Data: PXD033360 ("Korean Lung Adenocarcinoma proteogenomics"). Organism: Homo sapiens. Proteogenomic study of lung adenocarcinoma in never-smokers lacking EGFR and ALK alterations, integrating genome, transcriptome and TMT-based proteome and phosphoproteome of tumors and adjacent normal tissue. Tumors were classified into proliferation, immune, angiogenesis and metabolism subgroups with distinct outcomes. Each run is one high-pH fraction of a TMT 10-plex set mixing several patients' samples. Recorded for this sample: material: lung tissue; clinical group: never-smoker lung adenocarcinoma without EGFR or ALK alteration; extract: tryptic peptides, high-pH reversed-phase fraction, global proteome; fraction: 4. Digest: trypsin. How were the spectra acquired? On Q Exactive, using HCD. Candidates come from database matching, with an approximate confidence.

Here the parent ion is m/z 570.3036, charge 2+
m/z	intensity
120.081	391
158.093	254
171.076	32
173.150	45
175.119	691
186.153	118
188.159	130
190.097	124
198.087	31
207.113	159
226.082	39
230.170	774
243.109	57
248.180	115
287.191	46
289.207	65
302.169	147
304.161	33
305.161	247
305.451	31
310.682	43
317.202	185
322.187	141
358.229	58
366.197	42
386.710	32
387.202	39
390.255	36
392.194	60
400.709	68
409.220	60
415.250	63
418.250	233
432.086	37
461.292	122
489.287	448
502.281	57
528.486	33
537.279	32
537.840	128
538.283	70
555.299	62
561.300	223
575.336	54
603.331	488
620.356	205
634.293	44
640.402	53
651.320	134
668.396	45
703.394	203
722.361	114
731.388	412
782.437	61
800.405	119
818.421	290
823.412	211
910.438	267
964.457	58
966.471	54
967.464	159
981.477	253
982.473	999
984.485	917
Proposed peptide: [TMT6plex]-STANQSFR (prob. 99%)
Mass error: -0.6 ppm
Share of listed intensity explained: 56%
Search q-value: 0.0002
Protein match: Rho-associated protein kinase 1 (ROCK1, Q13464)
Position in protein: 1336-1343
Organism: Homo sapiens
Order not fixed by the main ion series: none
Fragment ions:
120.081 imm F
158.093 y1-NH3
175.119 y1
230.170 whole tag
243.109 int NQ
289.207 a1
305.161 y2-NH3
317.202 b1
322.187 y2
390.255 a2
392.194 y3-NH3
409.220 y3
418.250 b2
461.292 a3
489.287 b3
537.279 y4
561.300 p-H2O^2+
575.336 a4
603.331 b4
634.293 y5-NH3
651.320 y5
703.394 a5
722.361 y6
731.388 b5
800.405 b6-H2O
818.421 b6
823.412 y7